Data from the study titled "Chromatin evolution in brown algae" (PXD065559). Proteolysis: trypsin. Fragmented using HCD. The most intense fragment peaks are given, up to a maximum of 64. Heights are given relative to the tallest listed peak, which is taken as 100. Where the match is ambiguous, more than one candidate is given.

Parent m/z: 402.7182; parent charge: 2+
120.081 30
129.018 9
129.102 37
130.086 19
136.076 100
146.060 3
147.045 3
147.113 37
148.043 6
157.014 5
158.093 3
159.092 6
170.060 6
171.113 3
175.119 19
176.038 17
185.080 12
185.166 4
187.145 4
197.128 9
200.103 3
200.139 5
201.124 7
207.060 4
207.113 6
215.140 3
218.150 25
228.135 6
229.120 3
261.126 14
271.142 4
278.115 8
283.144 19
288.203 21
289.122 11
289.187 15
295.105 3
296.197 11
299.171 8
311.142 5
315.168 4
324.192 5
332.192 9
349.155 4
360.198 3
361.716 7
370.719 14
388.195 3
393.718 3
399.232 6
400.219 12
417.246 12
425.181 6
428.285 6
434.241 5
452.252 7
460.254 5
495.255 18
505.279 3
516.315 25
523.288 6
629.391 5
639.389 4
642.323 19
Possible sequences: {"[+27.9949]-M[+15.9949]LVQAAK": "very likely"}
Mods: formylation on the N-terminus and oxidation on M1
Theoretical neutral mass: 803.4211 Da
Precursor mass error: +0.9 ppm
Cleavages seen: 6 of 6
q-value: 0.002
Protein: ATP synthase subunit 9, mitochondrial (atp9, V9PA57)
Observed mass: 803.422 Da
Residues the ladder does not order: none
Ions assigned: 129.10 [y1-H2O] | 130.09 [y1-NH3] | 147.11 [y1] | 148.04 [a1] | 176.04 [b1] | 200.14 [y2-H2O] | 201.12 [y2-NH3] | 218.15 [y2] | 261.13 [a2] | 271.14 [int QAA] | 289.12 [b2] | 289.19 [y3] | 299.17 [int VQA] | 324.19 [b3-CH4SO] | 360.20 [a3] | 370.72 [precursor-CH4SO^2+] | 388.20 [b3] | 393.72 [precursor-H2O^2+] | 400.22 [y4-NH3] | 417.25 [y4] | 452.25 [b4-CH4SO] | 516.32 [y5] | 523.29 [b5-CH4SO] | 629.39 [y6]